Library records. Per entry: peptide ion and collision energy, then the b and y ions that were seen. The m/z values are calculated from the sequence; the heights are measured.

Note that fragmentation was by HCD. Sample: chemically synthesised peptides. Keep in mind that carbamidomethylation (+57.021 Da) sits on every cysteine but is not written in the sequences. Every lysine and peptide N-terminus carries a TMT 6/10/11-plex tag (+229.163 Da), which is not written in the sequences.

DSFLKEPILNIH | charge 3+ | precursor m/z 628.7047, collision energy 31
(156.0768 954) <y1>;
(269.1608 135) <y2>;
(345.1971 45) <b1>;
(383.2037 67) <y3>;
(496.2878 34) <y4>;
(525.3234 112) <b5^2>;
(579.2976 22) <b3>;
(589.8447 427) <b6^2>;
(638.3711 79) <b7^2>;
(692.3817 22) <b4>;
(694.9131 438) <b8^2>;
(706.4246 34) <y6>;
(751.4551 314) <b9^2>;
(770.4584 11) <y11^2>;
(808.4766 999) <b10^2>;
(865.0187 393) <b11^2>

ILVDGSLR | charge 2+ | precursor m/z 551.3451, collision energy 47
(175.1190 889) <y1>;
(288.2030 80) <y2>;
(343.2543 539) <b1>;
(375.2350 30) <y3>;
(432.2565 999) <y4>;
(456.3383 400) <b2>;
(547.2834 50) <y5>;
(555.4067 120) <b3>;
(646.3519 30) <y6>;
(670.4337 160) <b4>;
(727.4551 120) <b5>;
(759.4359 80) <y7>;
(814.4872 60) <b6>

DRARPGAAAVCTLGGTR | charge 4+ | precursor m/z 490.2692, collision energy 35
(175.1190 330) <y1>;
(252.1505 20) <y5^2>;
(276.1666 30) <y2>;
(333.1881 70) <y3>;
(342.1998 80) <b8^3>;
(345.1971 50) <b1>;
(365.8789 200) <b9^3>;
(390.2096 999) <y4>;
(398.9017 140) <b10^3>;
(452.2452 50) <b11^3>;
(477.2776 50) <b7^2>;
(503.2936 450) <y5>;
(512.7961 230) <b8^2>;
(548.3146 739) <b9^2>;
(597.8489 440) <b10^2>;
(604.3413 340) <y6>;
(677.8642 40) <b11^2>;
(728.3881 60) <b12^2>;
(764.3719 190) <y7>

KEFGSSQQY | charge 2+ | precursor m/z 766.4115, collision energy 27
(182.0812 20) <y1>;
(310.1397 70) <y2>;
(438.1983 10) <y3>;
(460.7839 20) <b4^2>;
(504.2999 50) <b5^2>;
(547.8160 80) <b6^2>;
(587.4281 40) <b1>;
(611.8452 420) <b7^2>;
(675.8745 999) <b8^2>;
(716.4707 60) <b2>;
(816.3522 20) <y7>;
(863.5391 30) <b3>;
(920.5605 20) <b4>;
(1007.5926 40) <b5>;
(1094.6246 50) <b6>;
(1222.6832 110) <b7>

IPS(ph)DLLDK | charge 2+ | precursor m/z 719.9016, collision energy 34
(343.2543 999) <b1>;
(376.2757 410) <y1>;
(440.3070 10) <b2>;
(491.3027 90) <y2>;
(548.7781 20) <y7^2>;
(604.3867 60) <y3>;
(717.4708 190) <y4>;
(722.3323 40) <b4>;
(832.4977 60) <y5>;
(1063.5275 20) <b7>;
(1096.5488 50) <y7>

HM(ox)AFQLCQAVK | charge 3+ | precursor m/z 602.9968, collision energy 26
(293.1544 77) <b3^2>;
(366.6887 115) <b4^2>;
(376.2757 577) <y1>;
(417.7389 115) <y5^2>;
(430.7180 999) <b5^2>;
(475.3441 692) <y2>;
(487.2600 461) <b6^2>;
(546.3813 692) <y3>;
(567.2753 230) <b7^2>;
(585.3016 77) <b3>;
(631.3046 307) <b8^2>;
(666.8232 346) <b9^2>;
(674.4398 461) <y4>;
(732.3701 192) <b4>;
(834.4705 384) <y5>;
(860.4286 269) <b5>;
(947.5546 154) <y6>;
(973.5127 269) <b6>;
(1133.5433 77) <b7>